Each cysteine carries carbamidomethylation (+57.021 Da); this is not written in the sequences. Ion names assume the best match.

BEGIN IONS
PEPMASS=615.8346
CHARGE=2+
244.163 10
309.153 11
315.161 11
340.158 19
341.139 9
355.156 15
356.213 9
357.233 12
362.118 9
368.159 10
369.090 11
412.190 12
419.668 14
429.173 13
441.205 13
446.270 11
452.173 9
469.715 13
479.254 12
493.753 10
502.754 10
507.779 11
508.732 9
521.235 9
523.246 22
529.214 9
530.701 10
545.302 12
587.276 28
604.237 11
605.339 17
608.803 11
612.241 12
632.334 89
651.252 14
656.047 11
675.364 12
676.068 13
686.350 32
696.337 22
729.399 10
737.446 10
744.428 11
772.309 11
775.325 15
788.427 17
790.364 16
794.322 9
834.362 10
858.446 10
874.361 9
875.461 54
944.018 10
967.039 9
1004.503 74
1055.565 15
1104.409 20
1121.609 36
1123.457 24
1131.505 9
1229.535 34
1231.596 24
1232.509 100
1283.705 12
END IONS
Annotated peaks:
m/z 315.16: y3-17
m/z 356.21: b3
m/z 493.75: y10-18^2+
m/z 502.75: y10^2+
m/z 545.30: y5
m/z 632.33: y6
m/z 788.43: y8
m/z 858.45: y9-17
m/z 875.46: y9
m/z 1004.50: y10
Match: LLESGVSVNQGK
Probability: 90%
Calculated monoisotopic mass: 1229.6616 Da
Precursor mass error: -5.6 ppm
Intensity explained: 26%
Backbone bonds with an ion: 5 of 11
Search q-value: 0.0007
Organism: Mus musculus
Neutral mass: 1229.655 Da
Residues the ladder does not order: G5-V6, V8-K12

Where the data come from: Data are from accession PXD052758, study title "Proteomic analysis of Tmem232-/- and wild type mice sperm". The sample analysed here came from Mus musculus. Conditions of this sample: material: sperm from caudal epididymis; time: 8 weeks old; multiplexed genotypes: Tmem232 knockout and wild type. Digest: trypsin. Instrument for these spectra: timsTOF Pro. The peak lists were processed by MaxQuant, which moves fragments of known charge to their 1+ m/z.